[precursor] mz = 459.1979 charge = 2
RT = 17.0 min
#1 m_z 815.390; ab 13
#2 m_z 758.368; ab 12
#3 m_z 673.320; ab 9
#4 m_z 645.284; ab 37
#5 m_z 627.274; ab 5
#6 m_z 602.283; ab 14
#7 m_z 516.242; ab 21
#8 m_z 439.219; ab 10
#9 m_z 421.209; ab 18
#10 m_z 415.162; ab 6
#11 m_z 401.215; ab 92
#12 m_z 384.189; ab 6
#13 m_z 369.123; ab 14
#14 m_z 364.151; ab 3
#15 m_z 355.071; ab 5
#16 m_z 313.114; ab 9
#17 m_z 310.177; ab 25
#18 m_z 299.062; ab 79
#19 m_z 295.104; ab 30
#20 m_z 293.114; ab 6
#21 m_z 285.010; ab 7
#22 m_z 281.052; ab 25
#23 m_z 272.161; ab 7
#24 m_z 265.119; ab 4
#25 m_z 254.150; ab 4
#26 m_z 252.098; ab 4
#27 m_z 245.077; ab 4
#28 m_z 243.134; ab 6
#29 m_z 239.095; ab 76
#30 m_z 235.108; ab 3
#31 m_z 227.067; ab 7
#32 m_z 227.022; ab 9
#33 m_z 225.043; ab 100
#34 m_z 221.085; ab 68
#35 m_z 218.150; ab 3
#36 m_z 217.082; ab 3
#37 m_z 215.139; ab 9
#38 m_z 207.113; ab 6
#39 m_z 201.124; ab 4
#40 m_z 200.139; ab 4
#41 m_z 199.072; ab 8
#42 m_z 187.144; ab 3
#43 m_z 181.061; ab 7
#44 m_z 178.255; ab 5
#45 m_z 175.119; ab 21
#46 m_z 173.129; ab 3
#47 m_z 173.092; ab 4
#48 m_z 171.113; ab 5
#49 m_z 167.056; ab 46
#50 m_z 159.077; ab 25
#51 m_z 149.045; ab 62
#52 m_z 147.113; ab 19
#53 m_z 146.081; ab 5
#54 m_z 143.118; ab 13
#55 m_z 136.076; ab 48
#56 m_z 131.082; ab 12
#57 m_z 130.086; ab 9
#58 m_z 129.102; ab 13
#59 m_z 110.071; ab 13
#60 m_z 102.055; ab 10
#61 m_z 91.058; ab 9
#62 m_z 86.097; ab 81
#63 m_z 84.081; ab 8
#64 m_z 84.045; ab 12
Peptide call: EDAYEYK
Probability: 90%
Close rivals: none close
PTMs: none | Precursor mass error: -0.2 ppm | Share of listed intensity explained: 17% | Bonds covered: 5 of 6 | Protein: U3 small nucleolar ribonucleoprotein protein MPP10 (MPHOSPH10, O00566) | Taxon: Homo sapiens | Residues whose order the peaks leave open: E1-D2
Peak assignments: immonium Y 136.076 | y2 310.177 | y1 147.113 | y3-H2O 421.209 | y4 602.283 | y1-H2O 129.102 | immonium E-H2O 84.045 | a1 102.055 | y3 439.219 | y5 673.320 | y1-NH3 130.086 | immonium K-NH3 84.081 | b2-H2O 227.067 | b2 245.077 | a2 217.082

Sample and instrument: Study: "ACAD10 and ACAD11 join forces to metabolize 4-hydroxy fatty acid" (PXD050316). This sample is of Homo sapiens origin. Sample conditions: material: cell lysate affinity pull-down; extract: anti-HA pull-down. Digest: trypsin. MS2 spectra: HCD, acquired on Orbitrap Fusion Lumos.